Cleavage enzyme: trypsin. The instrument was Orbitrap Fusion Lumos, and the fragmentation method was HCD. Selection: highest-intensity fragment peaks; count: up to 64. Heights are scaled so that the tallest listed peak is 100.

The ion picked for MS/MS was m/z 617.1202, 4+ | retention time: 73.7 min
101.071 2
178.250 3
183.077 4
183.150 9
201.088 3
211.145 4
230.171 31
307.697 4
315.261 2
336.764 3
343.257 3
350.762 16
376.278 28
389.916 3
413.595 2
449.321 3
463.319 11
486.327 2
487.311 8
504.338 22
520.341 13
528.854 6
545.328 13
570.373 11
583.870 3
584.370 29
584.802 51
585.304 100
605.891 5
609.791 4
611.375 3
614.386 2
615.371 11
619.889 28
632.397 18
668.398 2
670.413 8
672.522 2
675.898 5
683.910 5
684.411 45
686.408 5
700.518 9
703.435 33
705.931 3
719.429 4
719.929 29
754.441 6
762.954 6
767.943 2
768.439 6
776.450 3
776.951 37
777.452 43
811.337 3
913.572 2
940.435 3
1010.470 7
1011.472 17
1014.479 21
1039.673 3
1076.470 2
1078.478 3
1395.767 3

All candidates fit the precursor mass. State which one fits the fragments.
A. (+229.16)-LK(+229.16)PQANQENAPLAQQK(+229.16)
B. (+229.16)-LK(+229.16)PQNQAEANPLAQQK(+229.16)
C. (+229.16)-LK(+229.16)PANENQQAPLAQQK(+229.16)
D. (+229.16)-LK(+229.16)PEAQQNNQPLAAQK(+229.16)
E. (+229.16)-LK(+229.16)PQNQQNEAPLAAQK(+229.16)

Candidate B: (+229.16)-LK(+229.16)PQNQAEANPLAQQK(+229.16). Totals of matched b and y ions: 12 for A, 16 for B, 9 for C, 6 for D and 9 for E.

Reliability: almost certain, 99%
Explained peaks: b8^2 (684.411); b10^2+i (777.452); b10^2 (776.951); y4 (703.435); tag ion (230.171); b6^2 (584.370); b9^2 (719.929); y1 (376.278); b7^2 (619.889); y2 (504.338); y3 (632.397); b2^2 (350.762); b5^2 (520.341); b4^2 (463.319); y3-17 (615.371); internal PL-28 (183.150); b2 (700.518); y2-17 (487.311); b10-17^2 (768.439); y4-17 (686.408); b8-17^2 (675.898); internal PL (211.145); internal AE-18 (183.077); b1 (343.257); b5 (1039.673); b7-17^2 (611.375); internal AE (201.088); y3-18 (614.386); a1 (315.261); b10-18^2 (767.943); a2 (672.522); y6 (913.572); imm Q (101.071); y2-18 (486.327)